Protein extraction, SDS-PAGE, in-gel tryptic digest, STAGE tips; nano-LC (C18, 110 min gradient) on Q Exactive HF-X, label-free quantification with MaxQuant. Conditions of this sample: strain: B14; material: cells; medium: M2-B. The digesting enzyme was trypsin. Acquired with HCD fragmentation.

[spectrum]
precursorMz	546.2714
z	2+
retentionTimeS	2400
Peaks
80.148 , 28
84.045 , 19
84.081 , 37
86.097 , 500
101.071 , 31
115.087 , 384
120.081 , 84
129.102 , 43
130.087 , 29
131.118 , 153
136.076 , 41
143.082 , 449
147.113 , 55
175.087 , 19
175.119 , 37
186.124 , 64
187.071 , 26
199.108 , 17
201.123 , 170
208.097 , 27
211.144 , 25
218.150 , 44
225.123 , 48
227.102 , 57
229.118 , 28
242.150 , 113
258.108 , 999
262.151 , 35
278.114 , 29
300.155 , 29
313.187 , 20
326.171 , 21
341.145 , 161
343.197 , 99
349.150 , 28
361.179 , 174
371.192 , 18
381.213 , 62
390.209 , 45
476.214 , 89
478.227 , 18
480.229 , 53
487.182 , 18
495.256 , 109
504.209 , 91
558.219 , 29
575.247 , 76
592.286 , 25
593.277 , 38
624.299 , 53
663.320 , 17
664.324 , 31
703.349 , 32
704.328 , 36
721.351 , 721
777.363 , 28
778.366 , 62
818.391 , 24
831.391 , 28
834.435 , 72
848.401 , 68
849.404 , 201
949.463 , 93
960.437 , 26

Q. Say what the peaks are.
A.
- y1, 147.113
- y2, 218.150
- y3, 381.213
- y4, 495.256
- y5, 624.299
- y6, 721.351
- y6++, 361.179
- y7, 834.435
- y8, 949.463
- b2, 143.082
- b3, 258.108
- b4, 371.192
- y1-H2O, 129.102
- y1-NH3, 130.087
- y2-NH3, 201.123
- y4-NH3, 478.227
- y6-NH3, 704.328
- a2, 115.087
- a4, 343.197
- int(AD), 187.071
- int(PE-CO), 199.108
- int(LP), 211.144
- int(PE), 227.102
- int(DL), 229.118
- int(NY), 278.114
- int(ADL), 300.155
- int(DLP), 326.171
- int(PEN), 341.145
- int(NYA), 349.150
- int(PENY), 504.209
- int(PENYA), 575.247
- imm. E-H2O, 84.045
- imm. K-NH3, 84.081
- imm. L/I, 86.097
- imm. Y, 136.076

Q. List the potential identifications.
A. AADLPENYAK (high)

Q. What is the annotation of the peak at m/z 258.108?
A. Ion b3 is the peak at m/z 258.108: the first 3 residues (AAD), charge 1+.

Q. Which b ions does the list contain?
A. b2, b3 and b4.

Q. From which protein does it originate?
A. Alpha-glucosidase (susB, D8DXY7), residues 584 to 593.

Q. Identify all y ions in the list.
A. y1, y2, y3, y4, y5, y6, y7 and y8.